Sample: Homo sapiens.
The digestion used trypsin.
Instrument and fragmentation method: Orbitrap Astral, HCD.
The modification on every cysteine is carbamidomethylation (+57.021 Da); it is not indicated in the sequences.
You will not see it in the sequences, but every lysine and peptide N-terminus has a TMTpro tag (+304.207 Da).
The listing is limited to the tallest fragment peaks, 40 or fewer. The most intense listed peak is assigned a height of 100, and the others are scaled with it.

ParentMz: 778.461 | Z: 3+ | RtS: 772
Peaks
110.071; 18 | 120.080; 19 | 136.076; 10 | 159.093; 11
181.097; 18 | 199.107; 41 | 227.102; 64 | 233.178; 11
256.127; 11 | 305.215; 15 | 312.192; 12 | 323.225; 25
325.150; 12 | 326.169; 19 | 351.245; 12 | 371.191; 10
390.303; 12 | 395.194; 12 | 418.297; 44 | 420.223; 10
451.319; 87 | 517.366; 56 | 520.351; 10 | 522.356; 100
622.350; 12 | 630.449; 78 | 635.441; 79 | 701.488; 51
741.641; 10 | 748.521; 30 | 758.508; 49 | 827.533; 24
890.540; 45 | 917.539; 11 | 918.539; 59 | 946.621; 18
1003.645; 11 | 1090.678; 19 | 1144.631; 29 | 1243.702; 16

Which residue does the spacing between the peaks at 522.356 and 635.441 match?
The step is 113.085; leucine or isoleucine (L/I) has residue mass 113.084 and matches it.

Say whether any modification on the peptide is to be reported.
Nope.

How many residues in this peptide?
The peptide is 17 residues long.

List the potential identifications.
IVLAGCPEVSGPTLLAK [0.99]

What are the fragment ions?
451.319: y1 +K; 522.356: y2 +A; 635.441: y3 +L; 748.521: y4 +L; 946.621: y6 +PT; 1003.645: y7 +G; 1090.678: y8 +S; 418.297: b1 +I; 517.366: b2 +V; 630.449: b3 +L; 701.488: b4 +A; 758.508: b5 +G; 918.539: b6 +C; 1144.631: b8 +PE; 1243.702: b9 +V; 390.303: a1; 890.540: a6; 181.097: int. PT-H2O; 199.107: int. PT; 227.102: int. PE; 256.127: int. GPT; 312.192: int. PTL; 326.169: int. PEV; 305.215: cleaved tag

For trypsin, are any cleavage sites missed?
There are none.